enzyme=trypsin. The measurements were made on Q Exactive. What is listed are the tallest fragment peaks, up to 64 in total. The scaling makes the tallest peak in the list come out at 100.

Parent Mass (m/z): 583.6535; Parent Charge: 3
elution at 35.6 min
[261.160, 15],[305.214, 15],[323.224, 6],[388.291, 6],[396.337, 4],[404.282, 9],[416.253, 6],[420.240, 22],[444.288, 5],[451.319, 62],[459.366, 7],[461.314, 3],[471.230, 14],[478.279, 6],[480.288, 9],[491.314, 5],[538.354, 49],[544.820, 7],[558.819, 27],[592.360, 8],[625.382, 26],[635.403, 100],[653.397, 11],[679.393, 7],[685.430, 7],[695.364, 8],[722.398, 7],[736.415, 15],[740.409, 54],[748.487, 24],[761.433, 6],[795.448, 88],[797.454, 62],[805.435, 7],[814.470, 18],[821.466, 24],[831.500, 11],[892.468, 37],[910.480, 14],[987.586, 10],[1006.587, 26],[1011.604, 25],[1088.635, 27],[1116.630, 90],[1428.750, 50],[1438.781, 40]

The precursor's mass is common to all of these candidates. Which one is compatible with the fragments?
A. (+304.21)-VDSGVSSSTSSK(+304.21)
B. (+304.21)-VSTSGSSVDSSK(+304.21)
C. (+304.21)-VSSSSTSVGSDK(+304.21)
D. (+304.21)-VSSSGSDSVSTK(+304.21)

Option B. b and y ions matched: 4 for A, 11 for B, 3 for C and 4 for D.

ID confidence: 99%
Interpreted peaks:
y1	451.319
y2	538.354
y3	625.382
y4	740.409
y5++	420.240
b1	404.282
b2	491.314
b3	592.360
b4	679.393
b5	736.415
b7	910.480
y4-H2O	722.398
y5-H2O	821.466
b6-H2O	805.435
b7-H2O	892.468
intact tag	305.214